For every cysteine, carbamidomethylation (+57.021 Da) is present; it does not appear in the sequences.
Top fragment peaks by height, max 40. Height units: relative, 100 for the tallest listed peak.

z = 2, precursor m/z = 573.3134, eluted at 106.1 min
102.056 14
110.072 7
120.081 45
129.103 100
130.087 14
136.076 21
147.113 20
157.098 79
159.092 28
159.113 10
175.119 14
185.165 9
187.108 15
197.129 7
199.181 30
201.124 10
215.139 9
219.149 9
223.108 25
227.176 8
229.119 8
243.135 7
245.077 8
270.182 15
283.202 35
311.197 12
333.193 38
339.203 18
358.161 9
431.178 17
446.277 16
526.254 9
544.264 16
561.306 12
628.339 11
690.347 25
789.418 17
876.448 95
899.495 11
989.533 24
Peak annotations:
147.113: y1
333.193: y2
446.277: y3
561.306: y4
690.347: y5
789.418: y6
876.448: y7
989.533: y8
157.098: b1
270.182: b2
130.087: y1-17
339.203: b3-18
129.103: a1
159.113: int(SV-28)
187.108: int(SV)
201.124: int(IS)
229.119: int(VE)
245.077: int(ED)
358.161: int(EDL)
431.178: int(SVED)
102.056: imm E
159.092: imm W
Suggested sequence: (carb)-LISVEDLWK - 98%
Mods: carbamylation on the N-terminus | Monoisotopic mass: 1144.6128 Da | Precursor error: -0.5 ppm | Backbone bonds with an ion: 8 of 8 | From protein: Stromal interaction molecule 1 (STIM1, Q13586) | Organism: Homo sapiens | Precursor neutral mass: 1144.612 Da | Order not shown by the fragments: none

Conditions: Sample: Homo sapiens. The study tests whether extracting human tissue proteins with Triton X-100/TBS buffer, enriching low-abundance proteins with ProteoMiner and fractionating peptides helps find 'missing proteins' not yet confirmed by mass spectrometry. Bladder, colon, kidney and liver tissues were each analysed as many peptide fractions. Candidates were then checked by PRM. Experimental condition: material: bladder tissue; method: LC-MS/MS, Q Exactive HF. The peptides come from proteins digested with trypsin. Note that fragmentation was by HCD.